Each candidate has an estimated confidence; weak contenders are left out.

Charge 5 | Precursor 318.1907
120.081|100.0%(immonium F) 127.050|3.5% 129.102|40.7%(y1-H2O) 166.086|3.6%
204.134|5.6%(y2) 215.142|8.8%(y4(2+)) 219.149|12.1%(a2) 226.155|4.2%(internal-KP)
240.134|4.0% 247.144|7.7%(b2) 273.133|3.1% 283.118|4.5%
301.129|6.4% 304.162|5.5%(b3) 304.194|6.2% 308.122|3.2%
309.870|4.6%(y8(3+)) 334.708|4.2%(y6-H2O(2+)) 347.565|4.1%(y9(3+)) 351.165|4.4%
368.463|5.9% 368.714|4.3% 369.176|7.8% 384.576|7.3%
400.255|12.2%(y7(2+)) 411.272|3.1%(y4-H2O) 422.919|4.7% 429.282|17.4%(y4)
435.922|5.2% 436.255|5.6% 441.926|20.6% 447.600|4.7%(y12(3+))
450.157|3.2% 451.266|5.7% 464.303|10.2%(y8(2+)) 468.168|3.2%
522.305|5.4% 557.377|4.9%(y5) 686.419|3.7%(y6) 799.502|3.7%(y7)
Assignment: VFGNEIKLEKPKGK, very strong
Chemical formula: C73H123N19O20; Monoisotopic mass: 1585.9192 Da; Bonds covered: 9 of 13; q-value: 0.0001; From protein: Nucleolin (NCL, P19338); Location: 371-384; Species: Homo sapiens; Neutral mass: 1585.917 Da; Order taken from the database: V1-F2, N4-E5, P11-K12, G13-K14

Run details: Source organism: Homo sapiens. Sample details: strain: HEK-293T; material: cells. Proteins were cut into peptides with trypsin. Mass spectrometer Q Exactive, fragmentation HCD.